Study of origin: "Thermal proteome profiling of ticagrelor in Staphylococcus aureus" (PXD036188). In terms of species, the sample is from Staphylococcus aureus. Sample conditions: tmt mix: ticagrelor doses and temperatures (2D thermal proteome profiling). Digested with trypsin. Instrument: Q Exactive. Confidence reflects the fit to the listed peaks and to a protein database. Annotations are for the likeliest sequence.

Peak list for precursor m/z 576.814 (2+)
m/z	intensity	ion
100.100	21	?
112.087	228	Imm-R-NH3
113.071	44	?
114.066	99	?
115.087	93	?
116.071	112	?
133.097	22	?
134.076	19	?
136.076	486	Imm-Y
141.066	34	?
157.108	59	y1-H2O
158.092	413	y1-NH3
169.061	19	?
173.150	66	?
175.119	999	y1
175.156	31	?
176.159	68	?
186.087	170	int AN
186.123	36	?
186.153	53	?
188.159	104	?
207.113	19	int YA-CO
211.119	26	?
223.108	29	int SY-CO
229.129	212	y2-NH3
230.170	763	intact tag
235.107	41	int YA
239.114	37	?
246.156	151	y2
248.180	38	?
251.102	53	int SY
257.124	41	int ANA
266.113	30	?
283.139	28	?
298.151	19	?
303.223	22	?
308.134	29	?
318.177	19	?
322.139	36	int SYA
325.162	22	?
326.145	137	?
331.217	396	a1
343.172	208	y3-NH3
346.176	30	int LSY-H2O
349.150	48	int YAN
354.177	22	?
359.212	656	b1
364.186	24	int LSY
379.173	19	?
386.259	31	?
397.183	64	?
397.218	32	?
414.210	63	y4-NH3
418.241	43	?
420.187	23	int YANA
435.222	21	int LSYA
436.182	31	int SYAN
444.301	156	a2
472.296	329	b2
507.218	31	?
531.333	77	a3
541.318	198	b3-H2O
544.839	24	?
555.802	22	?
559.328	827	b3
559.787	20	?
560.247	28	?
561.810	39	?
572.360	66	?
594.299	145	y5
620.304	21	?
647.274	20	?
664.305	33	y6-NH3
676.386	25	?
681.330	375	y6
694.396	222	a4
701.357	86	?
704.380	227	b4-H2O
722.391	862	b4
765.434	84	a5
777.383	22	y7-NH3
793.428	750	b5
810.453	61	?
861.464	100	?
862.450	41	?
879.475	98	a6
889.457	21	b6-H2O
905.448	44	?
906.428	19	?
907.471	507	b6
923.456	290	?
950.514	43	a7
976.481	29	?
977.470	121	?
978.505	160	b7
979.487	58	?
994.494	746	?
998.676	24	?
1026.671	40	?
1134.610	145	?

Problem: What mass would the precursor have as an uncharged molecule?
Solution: Mass (neutral) 1151.613 Da, computed as (m/z − 1.00728) × 2.

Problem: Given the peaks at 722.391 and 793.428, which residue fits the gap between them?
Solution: Difference 71.037, in line with alanine (A) (residue mass 71.037).

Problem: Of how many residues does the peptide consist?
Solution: Residues: 8.

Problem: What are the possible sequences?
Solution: (+229.16)-ELSYANAR
ID confidence: 99%

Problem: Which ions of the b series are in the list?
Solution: b1, b2, b3, b4, b5, b6 and b7.

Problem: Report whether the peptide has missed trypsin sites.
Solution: No missed cleavages.

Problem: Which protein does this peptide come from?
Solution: DNA polymerase III PolC-type (polC, P0C1P9), residues 825 to 832 (other genes whose proteins hold it: 6).

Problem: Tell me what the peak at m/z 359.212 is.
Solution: Ion b1 is the peak at m/z 359.212: the first residue (E), charge 1+.